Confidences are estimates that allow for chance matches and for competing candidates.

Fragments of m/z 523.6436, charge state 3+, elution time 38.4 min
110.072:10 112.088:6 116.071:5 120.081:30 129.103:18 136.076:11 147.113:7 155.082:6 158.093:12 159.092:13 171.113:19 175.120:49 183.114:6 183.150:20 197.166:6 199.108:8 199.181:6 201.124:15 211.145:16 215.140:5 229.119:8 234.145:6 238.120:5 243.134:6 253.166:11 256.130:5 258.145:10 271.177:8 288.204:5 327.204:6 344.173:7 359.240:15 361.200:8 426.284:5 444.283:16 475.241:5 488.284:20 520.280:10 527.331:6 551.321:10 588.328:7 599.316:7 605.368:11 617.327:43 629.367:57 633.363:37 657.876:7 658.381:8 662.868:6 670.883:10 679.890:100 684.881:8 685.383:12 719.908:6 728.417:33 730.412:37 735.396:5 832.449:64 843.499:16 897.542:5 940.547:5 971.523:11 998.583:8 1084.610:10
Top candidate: IPTGVLRPFLNWR
Probability correct: 99%
Precursor error: +6.5 ppm
Cleavages seen: 10 of 12
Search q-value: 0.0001
Protein: Lactotransferrin (LTF, H0VHZ5)
Residues: 148-160
Taxon: Cavia porcellus
Measured neutral mass: 1567.909 Da
Fragment ions:
110.072 10 none
112.088 6 immonium R-NH3
116.071 5 none
120.081 30 immonium F
129.103 18 none
136.076 11 none
147.113 7 none
155.082 6 none
158.093 12 y1-NH3
159.092 13 immonium W
171.113 19 PT-CO internal
175.120 49 y1
183.114 6 none
183.150 20 a2
197.166 6 none
199.108 8 PT internal
199.181 6 none
201.124 15 none
211.145 16 b2
215.140 5 none
229.119 8 none
234.145 6 none
238.120 5 PTG-H2O internal
243.134 6 none
253.166 11 none
256.130 5 PTG internal
258.145 10 TGV internal
271.177 8 none
288.204 5 none
327.204 6 none
344.173 7 y2-NH3
359.240 15 none
361.200 8 y2
426.284 5 GVLR internal
444.283 16 none
475.241 5 y3
488.284 20 none
520.280 10 none
527.331 6 none
551.321 10 y8++
588.328 7 y4
599.316 7 none
605.368 11 none
617.327 43 none
629.367 57 y10++
633.363 37 none
657.876 7 none
658.381 8 none
662.868 6 none
670.883 10 y11-H2O++
679.890 100 y11++
684.881 8 none
685.383 12 none
719.908 6 y12-NH3++
728.417 33 y12++
730.412 37 none
735.396 5 y5
832.449 64 y6
843.499 16 none
897.542 5 none
940.547 5 none
971.523 11 y7-NH3
998.583 8 none
1084.610 10 y8-NH3

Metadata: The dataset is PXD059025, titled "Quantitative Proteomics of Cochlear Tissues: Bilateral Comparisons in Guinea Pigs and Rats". Species listed for the study: Rattus norvegicus and Cavia porcellus. The sample: run type: fraction series; material: cochlea (whole tissue); health: healthy; extract: SDS-PAGE in-gel trypsin digest; fraction: gel slice 4. The protease here was trypsin. Instrument: Q Exactive; fragmentation: HCD.